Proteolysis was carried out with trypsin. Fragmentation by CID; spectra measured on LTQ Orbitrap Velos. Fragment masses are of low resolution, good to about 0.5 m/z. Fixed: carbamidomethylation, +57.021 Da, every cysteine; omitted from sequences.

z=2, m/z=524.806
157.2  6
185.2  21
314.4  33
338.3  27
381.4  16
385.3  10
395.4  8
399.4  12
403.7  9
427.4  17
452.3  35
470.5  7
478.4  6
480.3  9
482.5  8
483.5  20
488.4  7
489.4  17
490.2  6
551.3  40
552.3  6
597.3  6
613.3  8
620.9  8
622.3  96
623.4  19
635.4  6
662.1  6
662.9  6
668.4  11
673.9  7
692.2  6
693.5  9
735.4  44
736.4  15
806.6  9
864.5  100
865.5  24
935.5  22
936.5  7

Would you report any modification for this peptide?
No, there is none to report.

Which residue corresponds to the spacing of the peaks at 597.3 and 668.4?
Taking the difference yields 71.1, in agreement with alanine (A), residue mass 71.0.

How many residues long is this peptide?
Residue count: 10.

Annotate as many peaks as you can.
157.2 a2 | 185.2 b2 | 314.4 b3 | 381.4 y3 | 399.4 a4 | 427.4 b4 | 452.3 y4 | 480.3 b5-18 | 551.3 y5 | 552.3 y5 isotope | 597.3 b6 | 622.3 y6 | 623.4 y6 isotope | 668.4 b7 | 735.4 y7 | 736.4 y7 isotope | 864.5 y8 | 865.5 y8 isotope | 935.5 y9 | 936.5 y9 isotope

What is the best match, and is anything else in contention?
IAEIAVAYAK
Assignment confidence: firm

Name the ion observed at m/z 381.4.
m/z 381.4 is due to y3, that is, the last 3 residues (YAK), charge 1+.

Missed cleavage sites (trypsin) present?
Zero missed sites.